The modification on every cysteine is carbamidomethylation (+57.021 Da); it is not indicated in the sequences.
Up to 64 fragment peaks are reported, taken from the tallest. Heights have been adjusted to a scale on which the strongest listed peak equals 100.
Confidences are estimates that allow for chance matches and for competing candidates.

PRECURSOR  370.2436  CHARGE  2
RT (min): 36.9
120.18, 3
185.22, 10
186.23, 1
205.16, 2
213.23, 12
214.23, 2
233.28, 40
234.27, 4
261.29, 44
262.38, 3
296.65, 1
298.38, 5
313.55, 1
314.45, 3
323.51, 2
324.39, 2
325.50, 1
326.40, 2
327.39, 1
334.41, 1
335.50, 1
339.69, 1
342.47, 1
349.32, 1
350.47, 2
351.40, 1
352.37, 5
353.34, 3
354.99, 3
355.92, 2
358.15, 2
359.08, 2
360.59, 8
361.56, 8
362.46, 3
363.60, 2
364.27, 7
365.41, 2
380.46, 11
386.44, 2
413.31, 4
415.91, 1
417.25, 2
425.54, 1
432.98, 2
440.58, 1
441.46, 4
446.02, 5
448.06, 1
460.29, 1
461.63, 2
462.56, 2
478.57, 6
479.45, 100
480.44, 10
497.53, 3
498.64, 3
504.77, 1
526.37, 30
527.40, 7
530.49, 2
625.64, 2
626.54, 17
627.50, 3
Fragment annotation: 120.18 -> imm. F, 233.28 -> a2, 261.29 -> b2, 380.46 -> y4, 479.45 -> y5, 480.44 -> y5 iso1, 626.54 -> y6, 627.50 -> y6 iso1
Best match: LFVIGGK[Label:13C(6)]
Assignment confidence: fairly confident, 85%
Competing matches: other - doubtful, 15%
Formula: C30[13C]6H60N8O8; Calculated mass: 738.4735 Da; Protein match: Kelch repeat and BTB domain-containing protein 3 (KBTBD3, Q8NAB2); Residues: 405-411; Protein's organism: Homo sapiens; Measured neutral mass: 738.473 Da; Order not shown by the fragments: I4-K7

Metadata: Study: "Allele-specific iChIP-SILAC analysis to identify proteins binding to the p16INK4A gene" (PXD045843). The sample analysed here came from Homo sapiens. Recorded for this sample: strain: HCT116; material: cells; treatment: anti-FLAG immunoprecipitation (iChIP of p16INK4A locus). Peptides were generated by digestion with trypsin. Data were collected with CID fragmentation on LTQ Orbitrap Velos. MS2 resolution: low (0.5 m/z tolerance).